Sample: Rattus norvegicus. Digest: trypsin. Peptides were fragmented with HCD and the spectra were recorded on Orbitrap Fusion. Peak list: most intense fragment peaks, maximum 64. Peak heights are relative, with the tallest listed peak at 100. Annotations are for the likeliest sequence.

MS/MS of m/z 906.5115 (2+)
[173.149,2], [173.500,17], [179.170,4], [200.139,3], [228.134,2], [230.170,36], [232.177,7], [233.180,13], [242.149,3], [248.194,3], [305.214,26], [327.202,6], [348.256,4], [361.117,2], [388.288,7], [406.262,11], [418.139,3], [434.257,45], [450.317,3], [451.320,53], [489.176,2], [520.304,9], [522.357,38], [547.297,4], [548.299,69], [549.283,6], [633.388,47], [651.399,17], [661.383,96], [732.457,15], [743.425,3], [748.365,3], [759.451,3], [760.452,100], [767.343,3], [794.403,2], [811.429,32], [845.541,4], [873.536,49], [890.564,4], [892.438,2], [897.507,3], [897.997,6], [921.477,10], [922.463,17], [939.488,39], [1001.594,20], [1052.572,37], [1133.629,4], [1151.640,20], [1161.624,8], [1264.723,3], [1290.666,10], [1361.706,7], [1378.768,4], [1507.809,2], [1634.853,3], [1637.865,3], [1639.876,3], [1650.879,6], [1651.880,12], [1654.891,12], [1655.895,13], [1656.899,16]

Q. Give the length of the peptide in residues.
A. Peptide length = 10 residues.

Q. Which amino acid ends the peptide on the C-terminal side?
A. Lysine, K.

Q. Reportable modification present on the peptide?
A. Yes, it bears a TMTpro tag on the N-terminus, carbamidomethylation on C7 and a TMTpro tag on K10.

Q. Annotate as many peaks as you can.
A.
* 451.320 = y1
* 522.357 = y2
* 651.399 = y3
* 811.429 = y4
* 939.488 = y5
* 1052.572 = y6
* 1151.640 = y7
* 1264.723 = y8
* 1378.768 = y9
* 434.257 = b1
* 548.299 = b2
* 661.383 = b3
* 760.452 = b4
* 873.536 = b5
* 1001.594 = b6
* 1161.624 = b7
* 1290.666 = b8
* 1361.706 = b9
* 794.403 = y4-NH3
* 921.477 = y5-H2O
* 922.463 = y5-NH3
* 1133.629 = y7-H2O
* 743.425 = b4-NH3
* 406.262 = a1
* 520.304 = a2
* 633.388 = a3
* 732.457 = a4
* 845.541 = a5
* 897.507 = precursor-H2O²⁺
* 897.997 = precursor-NH3²⁺
* 200.139 = int NI-CO
* 228.134 = int NI
* 242.149 = int IQ
* 327.202 = int NIV
* 361.117 = int C[+57.0215]EA
* 418.139 = int QC[+57.0215]E
* 489.176 = int QC[+57.0215]EA
* 305.214 = whole tag

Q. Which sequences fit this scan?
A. [+304.2071]-ENIVIQC[+57.0215]EAK[+304.2071] 99%

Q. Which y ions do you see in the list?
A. y1, y2, y3, y4, y5, y6, y7, y8 and y9.